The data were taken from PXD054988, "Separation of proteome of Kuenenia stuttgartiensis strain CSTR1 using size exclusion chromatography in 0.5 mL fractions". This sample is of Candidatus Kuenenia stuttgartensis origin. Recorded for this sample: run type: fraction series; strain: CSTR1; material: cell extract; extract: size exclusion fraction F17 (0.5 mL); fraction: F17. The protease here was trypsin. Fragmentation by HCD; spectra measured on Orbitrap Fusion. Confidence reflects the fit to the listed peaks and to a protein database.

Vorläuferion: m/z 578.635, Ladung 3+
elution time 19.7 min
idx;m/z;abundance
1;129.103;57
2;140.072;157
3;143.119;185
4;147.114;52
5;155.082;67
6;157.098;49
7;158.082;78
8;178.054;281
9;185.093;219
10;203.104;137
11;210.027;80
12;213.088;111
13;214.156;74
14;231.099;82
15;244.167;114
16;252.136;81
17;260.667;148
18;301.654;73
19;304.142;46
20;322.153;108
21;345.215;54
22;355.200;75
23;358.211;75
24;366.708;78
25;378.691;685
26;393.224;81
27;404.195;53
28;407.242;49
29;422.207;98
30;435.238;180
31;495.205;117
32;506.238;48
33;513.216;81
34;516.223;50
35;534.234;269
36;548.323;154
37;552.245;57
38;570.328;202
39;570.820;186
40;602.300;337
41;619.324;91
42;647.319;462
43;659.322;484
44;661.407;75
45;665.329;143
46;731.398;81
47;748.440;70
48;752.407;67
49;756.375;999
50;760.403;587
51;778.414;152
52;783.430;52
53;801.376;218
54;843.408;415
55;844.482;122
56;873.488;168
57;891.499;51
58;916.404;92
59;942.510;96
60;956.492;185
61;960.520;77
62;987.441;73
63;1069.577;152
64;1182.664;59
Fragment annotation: 147.11 -> y1+ | 244.17 -> y2+ | 345.22 -> y3+ | 602.30 -> y5+ | 301.65 -> y5++ | 659.32 -> y6+ | 756.38 -> y7+ | 378.69 -> y7++ | 843.41 -> y8+ | 422.21 -> y8++ | 956.49 -> y9+ | 1069.58 -> y10+ | 1182.66 -> y11+ | 752.41 -> y14++ | 231.10 -> b2+ | 552.25 -> b5+ | 665.33 -> b6+ | 778.41 -> b7+ | 891.50 -> b8+ | 129.10 -> y1-H2O+ | 213.09 -> b2-H2O+ | 534.23 -> b5-H2O+ | 647.32 -> b6-H2O+ | 760.40 -> b7-H2O+ | 873.49 -> b8-H2O+ | 960.52 -> b9-H2O+ | 203.10 -> a2+ | 155.08 -> PG internal | 157.10 -> PS-CO internal | 185.09 -> PS internal | 252.14 -> PGP internal | 304.14 -> PSH-H2O internal | 322.15 -> PSH internal | 355.20 -> ISPG internal | 435.24 -> PSHI internal | 513.22 -> PGPC[Carbamidomethyl]T internal | 548.32 -> PSHII internal | 661.41 -> PSHIII internal
Candidates:
1. ETPSHIIISPGPC[Carbamidomethyl]TPK (confidence 0.99)
Modified residues: carbamidomethylation on C13
Elemental formula: C76H124N20O24S
Share of listed intensity explained: 72%
Taxon: Kuenenia stuttgartiensis
Precursor neutral mass: 1732.883 Da
Stretches of unproven order: E1-T2, P3-H5, P12-C13